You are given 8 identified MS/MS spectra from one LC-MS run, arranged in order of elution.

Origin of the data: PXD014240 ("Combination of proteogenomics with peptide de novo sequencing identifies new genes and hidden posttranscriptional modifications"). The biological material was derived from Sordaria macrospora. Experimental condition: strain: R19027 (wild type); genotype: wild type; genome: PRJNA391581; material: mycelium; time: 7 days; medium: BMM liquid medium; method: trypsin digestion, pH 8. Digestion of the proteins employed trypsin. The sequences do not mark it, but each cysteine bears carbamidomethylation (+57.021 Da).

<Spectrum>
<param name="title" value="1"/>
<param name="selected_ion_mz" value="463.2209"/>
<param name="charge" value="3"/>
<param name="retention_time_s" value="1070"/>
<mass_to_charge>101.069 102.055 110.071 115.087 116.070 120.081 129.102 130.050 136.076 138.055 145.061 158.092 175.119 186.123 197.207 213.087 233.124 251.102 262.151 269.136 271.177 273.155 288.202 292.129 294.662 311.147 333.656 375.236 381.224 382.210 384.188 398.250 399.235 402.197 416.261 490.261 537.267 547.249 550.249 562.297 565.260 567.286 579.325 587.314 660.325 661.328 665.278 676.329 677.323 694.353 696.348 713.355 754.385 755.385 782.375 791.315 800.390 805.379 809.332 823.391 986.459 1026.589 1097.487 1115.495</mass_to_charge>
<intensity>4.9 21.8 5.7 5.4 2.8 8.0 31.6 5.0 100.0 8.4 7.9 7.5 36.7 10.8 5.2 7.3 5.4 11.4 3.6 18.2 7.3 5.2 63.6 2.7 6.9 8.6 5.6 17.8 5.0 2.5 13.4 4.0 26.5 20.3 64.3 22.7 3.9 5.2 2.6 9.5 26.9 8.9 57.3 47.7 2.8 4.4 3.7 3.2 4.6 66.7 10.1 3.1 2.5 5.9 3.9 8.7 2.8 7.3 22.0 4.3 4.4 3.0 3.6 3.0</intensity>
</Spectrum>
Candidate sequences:
1. SGKEYEDYQLR (prob. 0.99)
Modified residues: none; Calculated mass: 1386.6416 Da; Measured neutral mass: 1386.641 Da; Stretches of unproven order: S1-G2
Labelled peaks: immonium E 102.055; immonium Y 136.076; b2 145.061; y1-NH3 158.092; y1 175.119; int. GK 186.123; y2-NH3 271.177; b3 273.155; y2 288.202; int. YQ 292.129; b4-H2O 384.188; y3-H2O 398.250; y3-NH3 399.235; b4 402.197; y3 416.261; a5 537.267; b5-H2O 547.249; int. KEYE 550.249; y4-NH3 562.297; b5 565.260; y4 579.325; y5-NH3 677.323; y5 694.353; b7-H2O 791.315; y6-H2O 805.379; b7 809.332; y6 823.391; y7 986.459; y8-H2O 1097.487; y8 1115.495

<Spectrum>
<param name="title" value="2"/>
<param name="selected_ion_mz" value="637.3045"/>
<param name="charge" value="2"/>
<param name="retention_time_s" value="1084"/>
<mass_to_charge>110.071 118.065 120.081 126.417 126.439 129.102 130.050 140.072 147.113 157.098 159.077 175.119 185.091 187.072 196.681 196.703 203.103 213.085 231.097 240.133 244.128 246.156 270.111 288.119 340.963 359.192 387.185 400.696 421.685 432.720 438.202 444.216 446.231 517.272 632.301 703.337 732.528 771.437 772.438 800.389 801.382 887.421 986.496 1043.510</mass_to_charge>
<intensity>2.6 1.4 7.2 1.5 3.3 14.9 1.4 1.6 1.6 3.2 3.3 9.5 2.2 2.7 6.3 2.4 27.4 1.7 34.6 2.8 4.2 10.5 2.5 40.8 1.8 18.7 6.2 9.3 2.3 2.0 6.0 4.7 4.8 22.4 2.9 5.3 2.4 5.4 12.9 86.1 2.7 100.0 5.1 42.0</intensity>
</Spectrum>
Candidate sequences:
1. TEGVSPADAAEAR (prob. 0.99)
Modified residues: none; Calculated mass: 1272.5946 Da; Measured neutral mass: 1272.594 Da; Stretches of unproven order: T1-E2, A10-E11
Labelled peaks: int. GV-CO 129.102; int. GV 157.098; int. EG-CO 159.077; y1 175.119; int. SP 185.091; int. EG 187.072; a2 203.103; b2-H2O 213.085; b2 231.097; int. GVS 244.128; y2 246.156; b3-H2O 270.111; b3 288.119; a4 359.192; b4 387.185; y8(2+) 400.696; y9(2+) 444.216; y4 446.231; y5 517.272; y6 632.301; y7 703.337; y8 800.389; y9 887.421; y10 986.496; y11 1043.510

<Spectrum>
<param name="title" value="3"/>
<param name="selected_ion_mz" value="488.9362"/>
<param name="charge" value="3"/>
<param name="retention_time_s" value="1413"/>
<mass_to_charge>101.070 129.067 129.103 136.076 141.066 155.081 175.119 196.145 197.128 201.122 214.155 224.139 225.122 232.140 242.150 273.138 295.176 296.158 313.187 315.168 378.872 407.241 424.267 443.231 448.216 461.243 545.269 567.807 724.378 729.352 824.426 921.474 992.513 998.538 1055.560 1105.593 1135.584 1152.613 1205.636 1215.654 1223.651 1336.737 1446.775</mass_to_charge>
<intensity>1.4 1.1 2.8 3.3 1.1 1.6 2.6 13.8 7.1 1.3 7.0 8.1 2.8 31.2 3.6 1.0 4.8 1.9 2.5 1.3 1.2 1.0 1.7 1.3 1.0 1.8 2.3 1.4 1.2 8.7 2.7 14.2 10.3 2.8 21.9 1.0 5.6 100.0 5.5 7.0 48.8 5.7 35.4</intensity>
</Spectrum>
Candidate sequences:
1. QLAPGLRPSPTDGR (prob. 0.99)
Modified residues: none; Calculated mass: 1463.7845 Da; Measured neutral mass: 1463.787 Da; Stretches of unproven order: P8-S9, T11-D12
Labelled peaks: a1 101.070; int. PG 155.081; y1 175.119; a2 214.155; b2-H2O 224.139; b2-NH3 225.122; y2 232.140; b2 242.150; y5(2+) 273.138; b3-H2O 295.176; b3-NH3 296.158; b3 313.187; int. PGLR 424.267; y8(2+) 443.231; y4 448.216; y5 545.269; y11-H2O(2+) 567.807; y7 729.352; y9 998.538; y10 1055.560; y11-NH3 1135.584; y11 1152.613; y12-H2O 1205.636; b12-H2O 1215.654; y12 1223.651; y13 1336.737

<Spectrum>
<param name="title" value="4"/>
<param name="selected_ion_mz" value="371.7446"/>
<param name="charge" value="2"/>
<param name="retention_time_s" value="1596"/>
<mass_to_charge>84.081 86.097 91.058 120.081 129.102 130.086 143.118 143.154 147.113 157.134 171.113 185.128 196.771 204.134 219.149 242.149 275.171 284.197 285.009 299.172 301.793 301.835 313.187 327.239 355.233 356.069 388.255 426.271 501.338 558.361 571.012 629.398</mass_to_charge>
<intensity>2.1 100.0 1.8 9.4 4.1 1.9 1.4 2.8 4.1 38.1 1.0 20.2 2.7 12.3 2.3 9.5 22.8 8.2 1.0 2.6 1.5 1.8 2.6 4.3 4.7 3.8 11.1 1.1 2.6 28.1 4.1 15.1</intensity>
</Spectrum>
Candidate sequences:
1. LAGLIAGK (prob. 0.99)
Modified residues: none; Calculated mass: 741.4749 Da; Measured neutral mass: 741.475 Da; Stretches of unproven order: none
Labelled peaks: immonium K-NH3 84.081; immonium L/I 86.097; y1-H2O 129.102; y1-NH3 130.086; int. GL-CO 143.118; y1 147.113; a2 157.134; int. GL 171.113; b2 185.128; y2 204.134; b3 242.149; y3 275.171; int. GLI 284.197; a4 327.239; b4 355.233; y4 388.255; y5 501.338; y6 558.361; y7 629.398

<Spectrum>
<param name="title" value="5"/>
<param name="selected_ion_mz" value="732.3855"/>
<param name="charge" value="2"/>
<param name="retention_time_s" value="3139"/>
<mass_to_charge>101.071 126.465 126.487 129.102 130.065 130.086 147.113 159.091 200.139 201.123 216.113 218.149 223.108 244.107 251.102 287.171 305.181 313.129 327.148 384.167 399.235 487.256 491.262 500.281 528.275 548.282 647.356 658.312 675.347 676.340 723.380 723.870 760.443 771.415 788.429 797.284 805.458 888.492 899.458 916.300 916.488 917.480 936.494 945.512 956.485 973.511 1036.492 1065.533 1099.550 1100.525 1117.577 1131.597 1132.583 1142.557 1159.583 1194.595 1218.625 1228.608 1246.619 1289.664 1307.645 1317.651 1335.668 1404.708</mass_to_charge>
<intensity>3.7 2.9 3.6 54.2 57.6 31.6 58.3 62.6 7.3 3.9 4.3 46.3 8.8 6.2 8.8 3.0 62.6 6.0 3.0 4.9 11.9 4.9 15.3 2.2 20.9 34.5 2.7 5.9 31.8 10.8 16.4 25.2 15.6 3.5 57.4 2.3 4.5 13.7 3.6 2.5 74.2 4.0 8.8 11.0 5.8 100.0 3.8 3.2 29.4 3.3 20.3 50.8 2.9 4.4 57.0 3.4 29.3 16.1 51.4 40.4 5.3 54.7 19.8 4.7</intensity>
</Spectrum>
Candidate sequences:
1. RLEEFLQGWSAK (prob. 0.99)
Modified residues: none; Calculated mass: 1462.7569 Da; Measured neutral mass: 1462.756 Da; Stretches of unproven order: R1-E3
Labelled peaks: immonium Q 101.071; y1-H2O 129.102; y1-NH3 130.086; y1 147.113; immonium W 159.091; y2-H2O 200.139; y2-NH3 201.123; int. GW-CO 216.113; y2 218.149; int. GW 244.107; y3-H2O 287.171; y3 305.181; b3 399.235; b8(2+) 487.256; y4 491.262; a4 500.281; b4 528.275; y5 548.282; b5-NH3 658.312; b5 675.347; y6 676.340; p-H2O(2+) 723.380; p-NH3(2+) 723.870; b6 788.429; a7 888.492; b7-NH3 899.458; b7 916.488; y8 936.494; a8 945.512; b8-NH3 956.485; b8 973.511; y9 1065.533; a9 1131.597; b9-NH3 1142.557; b9 1159.583; a10 1218.625; b10-H2O 1228.608; b10 1246.619; a11 1289.664; b11 1317.651

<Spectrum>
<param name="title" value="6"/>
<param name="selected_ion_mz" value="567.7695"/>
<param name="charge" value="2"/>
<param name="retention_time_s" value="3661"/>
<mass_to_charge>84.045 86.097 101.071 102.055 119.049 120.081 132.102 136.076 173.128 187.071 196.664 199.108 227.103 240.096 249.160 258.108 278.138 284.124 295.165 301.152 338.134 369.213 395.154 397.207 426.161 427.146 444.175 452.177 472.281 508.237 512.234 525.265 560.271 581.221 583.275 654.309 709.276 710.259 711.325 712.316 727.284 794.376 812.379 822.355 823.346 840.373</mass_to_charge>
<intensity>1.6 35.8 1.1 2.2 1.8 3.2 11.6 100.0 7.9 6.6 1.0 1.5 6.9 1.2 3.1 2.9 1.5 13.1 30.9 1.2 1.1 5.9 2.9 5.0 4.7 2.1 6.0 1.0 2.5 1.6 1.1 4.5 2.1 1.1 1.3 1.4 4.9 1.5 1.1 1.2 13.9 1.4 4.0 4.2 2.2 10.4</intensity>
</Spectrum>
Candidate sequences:
1. QEGEPEGLYL (prob. 0.99)
Modified residues: none; Calculated mass: 1133.5241 Da; Measured neutral mass: 1133.524 Da; Stretches of unproven order: Q1-E2, G3-E4, P5-G7
Labelled peaks: immonium E-H2O 84.045; immonium L/I 86.097; a1 101.071; immonium E 102.055; y1 132.102; immonium Y 136.076; int. EG 187.071; int. EP-CO 199.108; int. EP 227.103; b2-H2O 240.096; b2 258.108; int. GEP 284.124; y2 295.165; int. PEGL 397.207; b4-H2O 426.161; b4-NH3 427.146; b4 444.175; int. PEGLY 560.271; b7-H2O 709.276; b7-NH3 710.259; b7 727.284; a8 812.379; b8-H2O 822.355; b8-NH3 823.346; b8 840.373

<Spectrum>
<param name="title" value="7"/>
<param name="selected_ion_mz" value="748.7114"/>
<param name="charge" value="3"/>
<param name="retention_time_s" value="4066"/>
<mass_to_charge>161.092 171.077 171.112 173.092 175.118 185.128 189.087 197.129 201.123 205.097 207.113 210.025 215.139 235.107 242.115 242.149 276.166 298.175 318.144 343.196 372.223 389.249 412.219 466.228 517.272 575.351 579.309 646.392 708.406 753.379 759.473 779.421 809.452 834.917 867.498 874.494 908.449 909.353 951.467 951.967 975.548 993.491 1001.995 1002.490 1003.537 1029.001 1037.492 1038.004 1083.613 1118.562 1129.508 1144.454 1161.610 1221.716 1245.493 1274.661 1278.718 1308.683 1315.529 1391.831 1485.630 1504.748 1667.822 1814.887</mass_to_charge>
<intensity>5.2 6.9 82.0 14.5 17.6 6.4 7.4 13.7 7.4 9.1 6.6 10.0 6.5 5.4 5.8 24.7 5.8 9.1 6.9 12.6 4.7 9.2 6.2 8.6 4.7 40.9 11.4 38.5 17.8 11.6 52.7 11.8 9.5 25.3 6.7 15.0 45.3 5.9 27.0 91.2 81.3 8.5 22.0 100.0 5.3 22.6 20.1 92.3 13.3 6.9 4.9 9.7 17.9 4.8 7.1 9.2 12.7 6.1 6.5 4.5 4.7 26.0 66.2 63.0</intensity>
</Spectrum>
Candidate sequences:
1. GLATSFYTERDEDLASVLTR (prob. 0.99)
Modified residues: none; Calculated mass: 2243.1070 Da; Measured neutral mass: 2243.112 Da; Stretches of unproven order: G1-L2, T8-E9, S16-V17
Labelled peaks: b2 171.112; int. AT 173.092; y1 175.118; int. LA 185.128; int. LT-H2O 197.129; int. SF-CO 207.113; int. LT 215.139; int. SF 235.107; b3 242.149; y2 276.166; b4 343.196; y3-NH3 372.223; y3 389.249; b5-H2O 412.219; y5 575.351; y6 646.392; y7 759.473; y8 874.494; y16(2+) 951.467; y17(2+) 1001.995; y9 1003.537; y18-NH3(2+) 1029.001; y18(2+) 1037.492; y10 1118.562; y11 1274.661; b13 1485.630; y13 1504.748; y14 1667.822; y15 1814.887
Likely co-fragmented peptide: TSFGEPVTVLGFDK (2+, m/z 748.89): b2 189.087; y4 466.228; y5 579.309; y9 975.548; y11 1161.610; y12 1308.683

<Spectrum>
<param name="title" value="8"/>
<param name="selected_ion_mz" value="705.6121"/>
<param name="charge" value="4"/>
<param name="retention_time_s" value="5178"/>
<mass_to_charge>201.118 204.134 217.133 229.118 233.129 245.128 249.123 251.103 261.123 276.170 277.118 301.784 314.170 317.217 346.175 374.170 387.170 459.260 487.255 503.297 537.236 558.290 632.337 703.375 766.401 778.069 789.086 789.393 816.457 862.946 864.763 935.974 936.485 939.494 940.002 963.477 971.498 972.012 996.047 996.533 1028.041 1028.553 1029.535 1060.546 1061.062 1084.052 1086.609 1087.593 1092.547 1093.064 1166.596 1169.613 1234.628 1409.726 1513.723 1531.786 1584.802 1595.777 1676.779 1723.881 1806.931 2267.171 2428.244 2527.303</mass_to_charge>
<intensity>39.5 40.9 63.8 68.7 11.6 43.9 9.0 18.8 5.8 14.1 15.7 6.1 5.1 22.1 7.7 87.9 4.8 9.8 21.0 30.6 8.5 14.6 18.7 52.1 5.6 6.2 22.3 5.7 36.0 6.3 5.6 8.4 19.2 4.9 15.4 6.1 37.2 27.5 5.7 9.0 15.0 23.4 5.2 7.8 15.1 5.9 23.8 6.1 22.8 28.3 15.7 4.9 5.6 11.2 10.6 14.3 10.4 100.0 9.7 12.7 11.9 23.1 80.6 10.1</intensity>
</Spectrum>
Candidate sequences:
1. LDYPFEIAFKPQHM[Oxidation]GNVLAEWLGK (prob. 0.99)
Modified residues: oxidation on M14; Calculated mass: 2818.4153 Da; Measured neutral mass: 2818.419 Da; Stretches of unproven order: L1-D2, P4-F5, P11-M14, G15-V17, G23-K24
Labelled peaks: y2 204.134; int. PF-CO 217.133; b2 229.118; int. YP-CO 233.129; int. PF 245.128; int. FE-CO 249.123; int. YP 261.123; int. FK 276.170; int. FE 277.118; int. EIA 314.170; y3 317.217; b3-H2O 374.170; int. PFEI 487.255; y4 503.297; int. PFEIA 558.290; y5 632.337; y6 703.375; y14-H2O(2+) 789.393; y7 816.457; y16(2+) 935.974; y17-CH4SO(2+) 939.494; y17(2+) 971.498; y18-CH4SO(2+) 996.047; y18(2+) 1028.041; y19-NH3(2+) 1084.052; y10 1086.609; y19(2+) 1092.547; y14-CH4SO 1531.786; y14 1595.777; y15 1723.881; y21 2428.244; y22-CH4SO 2527.303